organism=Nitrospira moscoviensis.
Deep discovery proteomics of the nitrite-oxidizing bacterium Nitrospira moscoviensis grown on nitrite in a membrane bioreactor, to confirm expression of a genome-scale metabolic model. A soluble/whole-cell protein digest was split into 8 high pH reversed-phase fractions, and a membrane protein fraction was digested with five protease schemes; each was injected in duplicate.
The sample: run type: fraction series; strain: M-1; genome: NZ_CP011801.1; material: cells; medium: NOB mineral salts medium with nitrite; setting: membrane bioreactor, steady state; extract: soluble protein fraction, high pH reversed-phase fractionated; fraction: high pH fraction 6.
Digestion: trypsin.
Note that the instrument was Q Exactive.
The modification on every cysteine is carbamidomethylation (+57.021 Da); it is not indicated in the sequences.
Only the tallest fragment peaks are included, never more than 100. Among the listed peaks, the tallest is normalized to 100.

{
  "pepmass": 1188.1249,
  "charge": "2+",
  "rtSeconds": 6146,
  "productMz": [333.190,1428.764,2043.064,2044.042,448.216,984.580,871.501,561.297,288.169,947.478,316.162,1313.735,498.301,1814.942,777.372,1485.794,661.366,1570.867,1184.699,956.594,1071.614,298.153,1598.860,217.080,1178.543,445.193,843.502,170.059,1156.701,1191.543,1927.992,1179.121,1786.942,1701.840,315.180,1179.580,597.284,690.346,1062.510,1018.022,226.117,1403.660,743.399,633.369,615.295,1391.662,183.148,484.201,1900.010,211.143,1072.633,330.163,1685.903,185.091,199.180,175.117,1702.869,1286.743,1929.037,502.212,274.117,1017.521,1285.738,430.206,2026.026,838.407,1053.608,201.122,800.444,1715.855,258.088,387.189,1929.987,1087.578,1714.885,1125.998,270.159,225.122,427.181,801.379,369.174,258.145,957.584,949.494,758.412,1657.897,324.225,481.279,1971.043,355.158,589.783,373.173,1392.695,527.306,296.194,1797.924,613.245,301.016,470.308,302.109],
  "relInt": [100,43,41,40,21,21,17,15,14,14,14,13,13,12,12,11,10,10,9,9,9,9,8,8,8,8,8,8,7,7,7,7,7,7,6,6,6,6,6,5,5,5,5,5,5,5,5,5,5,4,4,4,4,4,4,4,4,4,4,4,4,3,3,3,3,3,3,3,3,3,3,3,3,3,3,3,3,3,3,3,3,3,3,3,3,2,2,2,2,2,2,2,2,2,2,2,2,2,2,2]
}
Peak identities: y2 +WK = 333.190, y3 +D = 448.216, y4 +L = 561.297, y5 +E = 690.346, y6 +S = 777.372, y8 +GL = 947.478, y9 +D = 1062.510, y10 +E = 1191.543, y12 +SI = 1391.662, y15 +PIL = 1714.885, y17++ +RY = 1017.521, b4 = 498.301, b5 +Y = 661.366, b6 +P = 758.412, b7 +I = 871.501, b8 +L = 984.580, b9 +S = 1071.614, b10 +I = 1184.699, b11 +E = 1313.735, b12 +D = 1428.764, b13 +G = 1485.794, b13++ = 743.399, b14 +L = 1598.860, b15 +S = 1685.903, b16 +E = 1814.942, b18 +LD = 2043.064, y2-H2O = 315.180, y2-NH3 = 316.162, y3-H2O = 430.206, b4-NH3 = 481.279, b9-H2O = 1053.608, b16-NH3 = 1797.924, b18-NH3 = 2026.026, a2 = 199.180, a4 = 470.308, a5 = 633.369, a7 = 843.502, a10 = 1156.701, a11 = 1285.738, a14 = 1570.867, a15 = 1657.897, a16 = 1786.942, precursor-H2O++ = 1179.121, internal-PI-CO = 183.148, internal-LS = 201.122, internal-PI = 211.143, internal-SE = 217.080, internal-GLS = 258.145, internal-DW-CO = 274.117, internal-DW = 302.109, internal-PIL = 324.225, internal-SIE = 330.163, internal-SIED = 445.193, y17++ isotope = 1018.022, a11 isotope = 1286.743
Call: LLDRYPILSIEDGLSELDWK
Posterior probability: 99%
Alternatives: n/a
Modifications: none
Chemical formula: C109H171N25O34
Theoretical neutral mass: 2374.2420 Da
Mass error: -2.9 ppm
Cleavages seen: 16 of 19
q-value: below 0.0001
Protein: Enolase (eno, A0A0K2GFS9)
Protein positions: 276-295